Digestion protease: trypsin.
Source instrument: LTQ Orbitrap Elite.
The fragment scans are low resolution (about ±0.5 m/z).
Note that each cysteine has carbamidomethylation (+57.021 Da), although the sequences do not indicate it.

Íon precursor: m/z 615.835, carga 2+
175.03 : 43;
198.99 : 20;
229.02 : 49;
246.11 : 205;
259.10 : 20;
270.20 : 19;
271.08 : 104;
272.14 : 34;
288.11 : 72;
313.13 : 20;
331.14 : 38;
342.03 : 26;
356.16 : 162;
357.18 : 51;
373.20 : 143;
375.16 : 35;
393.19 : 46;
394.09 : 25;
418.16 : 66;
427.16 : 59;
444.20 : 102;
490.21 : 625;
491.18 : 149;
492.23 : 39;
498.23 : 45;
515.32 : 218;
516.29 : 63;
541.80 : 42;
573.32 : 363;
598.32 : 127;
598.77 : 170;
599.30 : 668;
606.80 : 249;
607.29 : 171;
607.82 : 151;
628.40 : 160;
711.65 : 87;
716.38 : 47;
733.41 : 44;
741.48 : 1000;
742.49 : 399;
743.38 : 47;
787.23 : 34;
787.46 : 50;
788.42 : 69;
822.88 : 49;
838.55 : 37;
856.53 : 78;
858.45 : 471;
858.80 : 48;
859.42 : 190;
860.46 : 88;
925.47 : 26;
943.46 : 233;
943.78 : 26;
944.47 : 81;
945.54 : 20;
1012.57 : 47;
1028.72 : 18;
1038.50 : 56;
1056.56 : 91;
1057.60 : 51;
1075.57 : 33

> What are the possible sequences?
MRSDLLAAPTR (secure, 99%)

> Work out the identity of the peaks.
  175.03 y1+
  373.20 y3+
  444.20 y4+
  515.32 y5+
  628.40 y6+
  741.48 y7+
  856.53 y8+
  943.46 y9+
  288.11 b2+
  375.16 b3+
  490.21 b4+
  716.38 b6+
  787.46 b7+
  858.45 b8+
  1056.56 b10+
  259.10 y2-NH3+
  356.16 y3-NH3+
  427.16 y4-NH3+
  498.23 y5-NH3+
  838.55 y8-H2O+
  925.47 y9-H2O+
  270.20 b2-H2O+
  271.08 b2-NH3+
  1038.50 b10-H2O+
  606.80 p-H2O++
  491.18 b4+ isotope
  516.29 y5+ isotope
  742.49 y7+ isotope
  1057.60 b10+ isotope

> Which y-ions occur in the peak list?
y1, y3, y4, y5, y6, y7, y8 and y9.

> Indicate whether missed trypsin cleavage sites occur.
1, C-terminal to R2.